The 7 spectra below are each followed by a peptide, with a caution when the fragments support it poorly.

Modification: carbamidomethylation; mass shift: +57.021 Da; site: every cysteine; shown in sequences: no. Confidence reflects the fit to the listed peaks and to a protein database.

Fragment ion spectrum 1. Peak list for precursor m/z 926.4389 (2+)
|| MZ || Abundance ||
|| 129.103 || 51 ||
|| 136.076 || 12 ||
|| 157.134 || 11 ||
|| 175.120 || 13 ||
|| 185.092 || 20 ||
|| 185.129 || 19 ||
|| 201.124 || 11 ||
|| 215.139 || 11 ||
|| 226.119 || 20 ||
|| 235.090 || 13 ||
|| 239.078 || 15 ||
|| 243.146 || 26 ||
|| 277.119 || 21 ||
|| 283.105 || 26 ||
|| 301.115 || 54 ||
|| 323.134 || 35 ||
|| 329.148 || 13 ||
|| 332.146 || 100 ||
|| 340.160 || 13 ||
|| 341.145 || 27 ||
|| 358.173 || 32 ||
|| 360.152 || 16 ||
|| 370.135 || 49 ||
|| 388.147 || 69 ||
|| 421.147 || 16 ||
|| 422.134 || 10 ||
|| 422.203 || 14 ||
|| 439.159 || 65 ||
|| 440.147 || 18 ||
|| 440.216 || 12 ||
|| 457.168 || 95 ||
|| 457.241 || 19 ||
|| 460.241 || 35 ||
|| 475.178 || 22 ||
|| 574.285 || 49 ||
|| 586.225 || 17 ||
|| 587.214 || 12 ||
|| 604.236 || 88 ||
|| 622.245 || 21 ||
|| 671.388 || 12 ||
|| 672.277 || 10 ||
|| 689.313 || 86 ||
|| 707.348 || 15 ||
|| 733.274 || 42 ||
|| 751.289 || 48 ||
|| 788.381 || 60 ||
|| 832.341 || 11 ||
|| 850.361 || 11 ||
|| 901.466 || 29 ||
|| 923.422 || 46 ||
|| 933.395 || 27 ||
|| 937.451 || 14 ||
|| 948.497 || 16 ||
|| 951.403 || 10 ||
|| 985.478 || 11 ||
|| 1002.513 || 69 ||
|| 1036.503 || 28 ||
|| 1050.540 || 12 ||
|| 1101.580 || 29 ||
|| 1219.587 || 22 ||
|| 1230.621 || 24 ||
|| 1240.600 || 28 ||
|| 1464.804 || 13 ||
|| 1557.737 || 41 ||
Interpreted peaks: 235.090 [y2], 332.146 [y3], 460.241 [y4], 574.285 [y5], 689.313 [y6], 788.381 [y7], 901.466 [y8], 1002.513 [y9], 1101.580 [y10], 1230.621 [y11], 301.115 [b3], 388.147 [b4], 475.178 [b5], 622.245 [b6], 751.289 [b7], 850.361 [b8], 951.403 [b9], 672.277 [y6-NH3], 985.478 [y9-NH3], 283.105 [b3-H2O], 370.135 [b4-H2O], 457.168 [b5-H2O], 604.236 [b6-H2O], 733.274 [b7-H2O], 832.341 [b8-H2O], 933.395 [b9-H2O], 360.152 [a4], 185.092 [internal PS], 201.124 [internal VT], 215.139 [internal TL], 243.146 [internal NK], 277.119 [internal FE], 329.148 [internal VDN], 358.173 [internal DNK], 457.241 [internal VDNK]
Proposed peptides:
  [Formyl]-TGNSSFEVTLVDNKPSE, 70%
  T[Formyl]GNSSFEVTLVDNKPSE, 20%
These differ only in where the modification sits.

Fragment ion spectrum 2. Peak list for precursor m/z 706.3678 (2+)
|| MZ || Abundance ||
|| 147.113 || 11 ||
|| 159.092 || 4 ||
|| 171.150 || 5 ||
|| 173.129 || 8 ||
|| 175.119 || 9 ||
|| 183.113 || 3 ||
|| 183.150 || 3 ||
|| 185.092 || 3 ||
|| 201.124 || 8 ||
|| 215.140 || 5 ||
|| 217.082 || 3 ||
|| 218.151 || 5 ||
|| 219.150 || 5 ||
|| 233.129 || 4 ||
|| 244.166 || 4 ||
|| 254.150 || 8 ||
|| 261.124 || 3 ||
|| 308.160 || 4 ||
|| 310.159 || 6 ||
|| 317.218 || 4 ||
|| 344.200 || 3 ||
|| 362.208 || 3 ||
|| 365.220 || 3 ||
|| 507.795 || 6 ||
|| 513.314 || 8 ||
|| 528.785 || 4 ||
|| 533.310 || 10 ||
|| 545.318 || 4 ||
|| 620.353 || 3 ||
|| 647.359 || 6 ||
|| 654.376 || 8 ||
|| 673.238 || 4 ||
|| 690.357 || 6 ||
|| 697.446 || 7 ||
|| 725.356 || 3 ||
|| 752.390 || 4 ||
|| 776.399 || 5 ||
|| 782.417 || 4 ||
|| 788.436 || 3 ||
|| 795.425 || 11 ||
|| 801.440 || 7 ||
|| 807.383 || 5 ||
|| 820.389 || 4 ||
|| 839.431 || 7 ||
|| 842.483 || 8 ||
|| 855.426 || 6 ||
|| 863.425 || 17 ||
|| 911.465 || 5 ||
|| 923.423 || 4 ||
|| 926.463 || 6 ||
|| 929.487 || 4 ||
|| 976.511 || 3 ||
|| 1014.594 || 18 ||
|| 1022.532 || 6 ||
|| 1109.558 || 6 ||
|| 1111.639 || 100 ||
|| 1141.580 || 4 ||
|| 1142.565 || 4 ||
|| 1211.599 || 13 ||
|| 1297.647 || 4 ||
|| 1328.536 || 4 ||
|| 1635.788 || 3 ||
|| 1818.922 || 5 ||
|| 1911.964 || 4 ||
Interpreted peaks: 147.113 [y1], 788.436 [y6], 1022.532 [y8], 1109.558 [y9], 1297.647 [y11], 201.124 [b2], 183.113 [b2-H2O], 173.129 [a2], 159.092 [W immonium]
Proposed peptides:
  ISTSSFNEWVIK isolated at M+1, 85%
Modified residues: none | Chemical formula: C65H99N15O20 | Explained intensity: 12%

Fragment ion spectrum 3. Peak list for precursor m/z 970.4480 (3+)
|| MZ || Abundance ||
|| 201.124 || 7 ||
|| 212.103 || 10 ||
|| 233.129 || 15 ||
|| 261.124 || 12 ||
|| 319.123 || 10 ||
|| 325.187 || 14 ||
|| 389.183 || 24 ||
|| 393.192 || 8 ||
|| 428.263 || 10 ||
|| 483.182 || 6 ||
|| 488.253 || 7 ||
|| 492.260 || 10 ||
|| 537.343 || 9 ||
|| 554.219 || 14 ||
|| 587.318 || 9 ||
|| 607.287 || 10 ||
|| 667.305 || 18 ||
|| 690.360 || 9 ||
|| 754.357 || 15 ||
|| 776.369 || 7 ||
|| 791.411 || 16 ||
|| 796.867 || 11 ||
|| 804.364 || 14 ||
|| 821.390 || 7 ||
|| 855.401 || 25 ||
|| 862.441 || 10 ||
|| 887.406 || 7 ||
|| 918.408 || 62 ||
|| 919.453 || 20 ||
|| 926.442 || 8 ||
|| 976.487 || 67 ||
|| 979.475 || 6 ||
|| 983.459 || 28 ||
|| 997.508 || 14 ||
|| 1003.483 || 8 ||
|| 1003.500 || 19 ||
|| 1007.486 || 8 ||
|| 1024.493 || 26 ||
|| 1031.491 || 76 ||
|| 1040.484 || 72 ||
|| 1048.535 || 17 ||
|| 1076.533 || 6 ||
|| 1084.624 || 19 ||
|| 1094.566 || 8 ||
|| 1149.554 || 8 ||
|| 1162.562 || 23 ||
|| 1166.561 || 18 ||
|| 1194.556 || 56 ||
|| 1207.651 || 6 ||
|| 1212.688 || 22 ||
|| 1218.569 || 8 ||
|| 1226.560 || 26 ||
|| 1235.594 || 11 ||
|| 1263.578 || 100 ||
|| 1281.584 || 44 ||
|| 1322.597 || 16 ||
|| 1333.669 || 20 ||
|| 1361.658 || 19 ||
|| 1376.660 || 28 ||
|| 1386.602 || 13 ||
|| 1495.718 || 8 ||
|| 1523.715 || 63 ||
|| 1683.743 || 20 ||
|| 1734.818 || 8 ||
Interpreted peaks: 393.192 [y3], 492.260 [y4], 607.287 [y5], 754.357 [y6], 855.401 [y7], 926.442 [y8], 983.459 [y9], 1040.484 [y10], 1226.560 [y11], 1386.602 [y12], 483.182 [b4], 554.219 [b5], 667.305 [b6], 804.364 [b7], 918.408 [b8], 1031.491 [b9], 1194.556 [b10], 1281.584 [b11], 1523.715 [b13], 1683.743 [b14], 428.263 [y4-CH4SO], 690.360 [y6-CH4SO], 862.441 [y8-CH4SO], 976.487 [y10-CH4SO], 1162.562 [y11-CH4SO], 1322.597 [y12-CH4SO], 1263.578 [b11-H2O], 776.369 [a7], 1003.500 [a9], 1166.561 [a10], 1495.718 [a13], 201.124 [internal SL]
Proposed peptides:
  [Formyl]-ETSHALHNLYSLECWGGATFDVAM[Oxidation]R, 70%
  ETS[Formyl]HALHNLYSLECWGGATFDVAM[Oxidation]R, 10%
  ET[Formyl]SHALHNLYSLECWGGATFDVAM[Oxidation]R, 5%
These differ only in where the modification sits.

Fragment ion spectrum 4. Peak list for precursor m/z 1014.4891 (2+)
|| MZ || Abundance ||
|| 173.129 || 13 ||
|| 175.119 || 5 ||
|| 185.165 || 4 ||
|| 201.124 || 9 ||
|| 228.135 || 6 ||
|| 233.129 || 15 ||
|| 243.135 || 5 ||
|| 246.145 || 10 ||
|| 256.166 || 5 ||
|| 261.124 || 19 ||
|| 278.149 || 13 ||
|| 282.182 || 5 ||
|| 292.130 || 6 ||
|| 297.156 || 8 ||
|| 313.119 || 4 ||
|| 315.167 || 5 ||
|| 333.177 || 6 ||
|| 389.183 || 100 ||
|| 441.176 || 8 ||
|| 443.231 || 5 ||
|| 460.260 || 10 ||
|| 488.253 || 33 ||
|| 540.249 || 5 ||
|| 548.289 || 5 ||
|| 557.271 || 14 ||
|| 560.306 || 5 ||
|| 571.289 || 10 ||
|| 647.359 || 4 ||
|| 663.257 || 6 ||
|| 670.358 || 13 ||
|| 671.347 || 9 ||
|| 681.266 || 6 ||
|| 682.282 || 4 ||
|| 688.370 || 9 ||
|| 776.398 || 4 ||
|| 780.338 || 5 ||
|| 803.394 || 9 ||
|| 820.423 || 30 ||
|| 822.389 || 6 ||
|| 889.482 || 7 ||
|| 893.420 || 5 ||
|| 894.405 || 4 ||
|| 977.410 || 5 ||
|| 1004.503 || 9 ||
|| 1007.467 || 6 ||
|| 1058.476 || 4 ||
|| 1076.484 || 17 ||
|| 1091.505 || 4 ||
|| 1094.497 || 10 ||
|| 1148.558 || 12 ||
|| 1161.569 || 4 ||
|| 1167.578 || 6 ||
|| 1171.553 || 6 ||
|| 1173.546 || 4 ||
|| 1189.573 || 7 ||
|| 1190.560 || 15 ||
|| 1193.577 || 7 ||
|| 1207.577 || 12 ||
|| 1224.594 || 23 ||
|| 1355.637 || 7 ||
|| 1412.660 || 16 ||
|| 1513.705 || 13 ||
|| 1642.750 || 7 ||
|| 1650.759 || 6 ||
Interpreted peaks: 175.119 [y1], 548.289 [y4], 647.359 [y5], 776.398 [y6], 889.482 [y7], 1004.503 [y8], 1167.578 [y9], 1224.594 [y10], 1355.637 [y11], 1412.660 [y12], 1513.705 [y13], 1642.750 [y14], 256.166 [b3], 1207.577 [y10-NH3]
Proposed peptides:
  AALEETGMGYDLEVEMIR isolated at M+1, 99%
Modified residues: none | Chemical formula: C86H139N21O31S2 | Explained intensity: 19%

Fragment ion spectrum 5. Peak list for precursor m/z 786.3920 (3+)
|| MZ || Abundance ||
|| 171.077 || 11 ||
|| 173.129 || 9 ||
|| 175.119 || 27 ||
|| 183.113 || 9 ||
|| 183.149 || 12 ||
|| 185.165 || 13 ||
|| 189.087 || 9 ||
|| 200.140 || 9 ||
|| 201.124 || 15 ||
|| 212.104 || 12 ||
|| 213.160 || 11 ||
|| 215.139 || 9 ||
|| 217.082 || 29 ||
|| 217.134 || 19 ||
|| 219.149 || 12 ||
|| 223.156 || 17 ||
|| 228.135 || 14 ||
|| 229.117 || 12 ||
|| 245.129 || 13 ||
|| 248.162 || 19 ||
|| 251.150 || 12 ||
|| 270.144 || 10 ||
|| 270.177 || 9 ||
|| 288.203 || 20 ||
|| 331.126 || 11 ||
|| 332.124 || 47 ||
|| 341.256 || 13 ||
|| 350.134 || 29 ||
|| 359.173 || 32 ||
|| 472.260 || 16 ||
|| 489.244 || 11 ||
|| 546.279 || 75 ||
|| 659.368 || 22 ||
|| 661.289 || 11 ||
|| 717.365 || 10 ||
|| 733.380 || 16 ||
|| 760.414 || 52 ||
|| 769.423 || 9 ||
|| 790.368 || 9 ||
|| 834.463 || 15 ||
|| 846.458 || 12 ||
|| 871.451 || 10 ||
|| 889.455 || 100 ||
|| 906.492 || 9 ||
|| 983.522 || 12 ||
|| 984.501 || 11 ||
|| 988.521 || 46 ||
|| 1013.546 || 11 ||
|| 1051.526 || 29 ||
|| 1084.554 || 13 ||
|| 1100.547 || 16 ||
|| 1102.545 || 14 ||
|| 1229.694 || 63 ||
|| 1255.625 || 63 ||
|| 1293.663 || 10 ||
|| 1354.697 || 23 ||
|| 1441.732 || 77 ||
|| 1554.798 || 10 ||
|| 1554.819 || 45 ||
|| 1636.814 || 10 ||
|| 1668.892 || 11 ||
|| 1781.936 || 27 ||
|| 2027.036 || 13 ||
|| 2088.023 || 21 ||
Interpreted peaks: 248.162 [y2], 733.380 [y6], 846.458 [y7], 983.522 [y8], 1084.554 [y9], 1255.625 [y11], 1354.697 [y12], 1441.732 [y13], 1554.819 [y14], 834.463 [y15^2+], 2027.036 [y18], 217.082 [b2], 331.126 [b3], 1102.545 [b10], 189.087 [a2], 359.173 [internal NPF]
Proposed peptides:
  TDNPFN[Deamidated]LLSVGNTHLEDQITK, 45%
  TDNPFNLLSVGNTHLEDQITK isolated at M+1, 40%
  TDN[Deamidated]PFNLLSVGNTHLEDQITK, 10%

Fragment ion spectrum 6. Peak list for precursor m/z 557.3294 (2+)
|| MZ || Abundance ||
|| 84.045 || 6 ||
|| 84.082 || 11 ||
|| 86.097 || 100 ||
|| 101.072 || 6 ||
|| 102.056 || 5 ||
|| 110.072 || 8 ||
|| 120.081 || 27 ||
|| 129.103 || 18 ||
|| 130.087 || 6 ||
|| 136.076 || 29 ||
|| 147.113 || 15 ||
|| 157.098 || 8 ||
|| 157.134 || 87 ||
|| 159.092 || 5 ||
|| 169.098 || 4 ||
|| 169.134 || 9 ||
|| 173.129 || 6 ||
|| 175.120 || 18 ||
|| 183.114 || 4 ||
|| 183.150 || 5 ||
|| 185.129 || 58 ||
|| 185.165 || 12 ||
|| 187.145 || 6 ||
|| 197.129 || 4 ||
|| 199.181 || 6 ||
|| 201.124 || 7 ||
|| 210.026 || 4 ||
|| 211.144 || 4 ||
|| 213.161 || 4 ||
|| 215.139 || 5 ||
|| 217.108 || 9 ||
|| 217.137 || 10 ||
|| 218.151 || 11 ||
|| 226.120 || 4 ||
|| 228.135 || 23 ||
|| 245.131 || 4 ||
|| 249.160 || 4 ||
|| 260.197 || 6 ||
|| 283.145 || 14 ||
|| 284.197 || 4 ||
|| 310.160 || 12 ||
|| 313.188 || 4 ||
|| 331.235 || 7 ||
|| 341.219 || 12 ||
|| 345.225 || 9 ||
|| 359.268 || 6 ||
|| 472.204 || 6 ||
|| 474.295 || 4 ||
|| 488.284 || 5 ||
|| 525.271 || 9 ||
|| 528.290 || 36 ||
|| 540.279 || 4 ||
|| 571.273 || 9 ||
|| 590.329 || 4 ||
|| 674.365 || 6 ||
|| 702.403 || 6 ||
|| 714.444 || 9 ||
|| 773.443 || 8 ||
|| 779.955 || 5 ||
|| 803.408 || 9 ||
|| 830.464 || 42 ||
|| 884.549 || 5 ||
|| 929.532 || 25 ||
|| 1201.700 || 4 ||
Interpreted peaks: 147.113 [y1], 260.197 [y2], 359.268 [y3], 474.295 [y4], 702.403 [y6], 773.443 [y7], 830.464 [y8], 929.532 [y9], 185.129 [b2], 284.197 [b3], 341.219 [b4], 129.103 [y1-H2O], 130.087 [y1-NH3], 157.134 [a2], 157.098 [internal VG], 185.165 [internal IV-CO], 213.161 [internal IV], 228.135 [internal VGA], 84.082 [K-NH3 immonium], 86.097 [L/I immonium]
Proposed peptides:
  AIVGAS[Formyl]LDVIK, 85%
Modified residues: formylation on S6 | Chemical formula: C50H88N12O16 | Mass error: +0.1 ppm | Explained intensity: 56%

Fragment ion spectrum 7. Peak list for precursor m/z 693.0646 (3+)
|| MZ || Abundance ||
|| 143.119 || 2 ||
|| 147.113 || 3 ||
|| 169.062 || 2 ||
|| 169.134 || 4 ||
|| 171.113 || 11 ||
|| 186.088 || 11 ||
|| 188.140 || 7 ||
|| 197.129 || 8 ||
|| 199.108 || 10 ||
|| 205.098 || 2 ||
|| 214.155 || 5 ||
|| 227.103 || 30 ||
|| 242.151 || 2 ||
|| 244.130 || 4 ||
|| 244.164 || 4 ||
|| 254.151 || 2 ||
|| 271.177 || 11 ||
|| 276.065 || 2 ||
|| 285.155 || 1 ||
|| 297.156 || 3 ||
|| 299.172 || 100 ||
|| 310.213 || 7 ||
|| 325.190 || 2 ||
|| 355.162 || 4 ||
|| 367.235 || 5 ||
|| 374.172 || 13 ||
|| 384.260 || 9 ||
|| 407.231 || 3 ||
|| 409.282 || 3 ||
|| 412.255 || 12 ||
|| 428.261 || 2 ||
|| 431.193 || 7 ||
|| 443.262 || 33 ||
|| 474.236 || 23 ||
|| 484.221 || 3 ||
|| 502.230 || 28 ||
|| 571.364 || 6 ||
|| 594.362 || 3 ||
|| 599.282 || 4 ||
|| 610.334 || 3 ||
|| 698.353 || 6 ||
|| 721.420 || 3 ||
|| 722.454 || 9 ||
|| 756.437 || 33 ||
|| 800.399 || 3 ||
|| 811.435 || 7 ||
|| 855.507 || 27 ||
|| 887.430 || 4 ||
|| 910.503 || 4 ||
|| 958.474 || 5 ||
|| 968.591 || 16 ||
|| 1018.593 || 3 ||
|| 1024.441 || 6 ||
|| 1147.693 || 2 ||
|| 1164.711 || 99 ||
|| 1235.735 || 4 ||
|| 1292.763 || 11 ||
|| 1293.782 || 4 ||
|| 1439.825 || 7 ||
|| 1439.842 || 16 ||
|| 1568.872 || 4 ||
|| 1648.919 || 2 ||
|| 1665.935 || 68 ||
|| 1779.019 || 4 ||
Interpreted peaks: 147.113 [y1], 443.262 [y4], 756.437 [y7], 855.507 [y8], 428.261 [y8^2+], 968.591 [y9], 1164.711 [y11], 1292.763 [y13], 1439.842 [y14], 1568.872 [y15], 1665.935 [y16], 1779.019 [y17], 171.113 [b2], 299.172 [b3], 412.255 [b4], 1147.693 [y11-NH3], 1648.919 [y16-NH3], 143.119 [a2], 271.177 [a3], 384.260 [a4], 169.134 [internal PV-CO], 186.088 [internal GQ], 197.129 [internal PV], 199.108 [internal PE-CO], 205.098 [internal FG], 214.155 [internal QL-CO], 227.103 [internal PE], 242.151 [internal QL], 285.155 [internal VGQ], 297.156 [internal PAQ], 310.213 [internal PVI], 325.190 [internal GAPV], 374.172 [internal PEF], 409.282 [internal PVIV], 431.193 [internal PEFG], 502.230 [internal PEFGA], 594.362 [internal PVIVGQ], 599.282 [internal PEFGAP]
Proposed peptides:
  LGQLPEFGAPVIVGQKPAQK, 99%
Modified residues: none | Chemical formula: C96H157N25O26 | Mass error: -0.6 ppm | Explained intensity: 82%

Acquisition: The sample was obtained from Sordaria macrospora. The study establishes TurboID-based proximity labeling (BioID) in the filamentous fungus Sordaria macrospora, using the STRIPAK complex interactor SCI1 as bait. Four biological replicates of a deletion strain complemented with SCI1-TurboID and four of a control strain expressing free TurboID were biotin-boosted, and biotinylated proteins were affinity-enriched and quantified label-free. Digestion: trypsin. What were the spectra measured on? Q Exactive HF. Fragment m/z values are singly charged equivalents where a charge could be assigned, and as recorded otherwise.